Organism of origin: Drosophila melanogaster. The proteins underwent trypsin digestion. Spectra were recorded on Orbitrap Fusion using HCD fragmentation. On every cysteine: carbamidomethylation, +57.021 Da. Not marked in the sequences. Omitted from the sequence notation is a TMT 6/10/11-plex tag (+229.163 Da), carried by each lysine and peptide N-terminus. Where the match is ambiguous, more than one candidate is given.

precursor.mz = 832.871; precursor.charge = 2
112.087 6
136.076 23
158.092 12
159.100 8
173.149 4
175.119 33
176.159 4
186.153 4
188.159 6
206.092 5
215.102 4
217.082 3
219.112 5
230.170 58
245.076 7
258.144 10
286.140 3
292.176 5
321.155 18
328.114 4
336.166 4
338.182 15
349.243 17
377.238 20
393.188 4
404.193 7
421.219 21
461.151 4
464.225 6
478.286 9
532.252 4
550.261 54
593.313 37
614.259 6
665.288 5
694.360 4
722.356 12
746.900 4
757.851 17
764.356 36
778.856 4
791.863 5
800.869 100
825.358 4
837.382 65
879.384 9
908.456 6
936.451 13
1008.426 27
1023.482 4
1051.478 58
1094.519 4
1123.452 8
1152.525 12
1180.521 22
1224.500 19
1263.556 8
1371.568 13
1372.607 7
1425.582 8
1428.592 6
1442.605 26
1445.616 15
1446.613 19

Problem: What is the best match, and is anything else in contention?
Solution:
* FTDEDVDEM(+15.99)YR (confidence 99%)

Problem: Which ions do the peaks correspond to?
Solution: 175.12 [y1+] | 338.18 [y2+] | 614.26 [y4+] | 377.24 [b1+] | 478.29 [b2+] | 593.31 [b3+] | 722.36 [b4+] | 837.38 [b5+] | 936.45 [b6+] | 1051.48 [b7+] | 1180.52 [b8+] | 158.09 [y1-NH3+] | 321.16 [y2-NH3+] | 421.22 [y3-CH4SO+] | 550.26 [y4-CH4SO+] | 665.29 [y5-CH4SO+] | 764.36 [y6-CH4SO+] | 879.38 [y7-CH4SO+] | 1008.43 [y8-CH4SO+] | 1123.45 [y9-CH4SO+] | 1224.50 [y10-CH4SO+] | 1263.56 [b9-CH4SO+] | 349.24 [a1+] | 694.36 [a4+] | 908.46 [a6+] | 1023.48 [a7+] | 1152.53 [a8+] | 800.87 [p-CH4SO++] | 461.15 [int TDED] | 112.09 [imm(R-NH3)] | 136.08 [imm(Y)] | 230.17 [tag ion]

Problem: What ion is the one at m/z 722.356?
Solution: It is b4+ at m/z 722.356: the first 4 residues (FTDE), charge 1+.

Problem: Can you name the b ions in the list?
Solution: b1, b2, b3, b4, b5, b6, b7 and b8.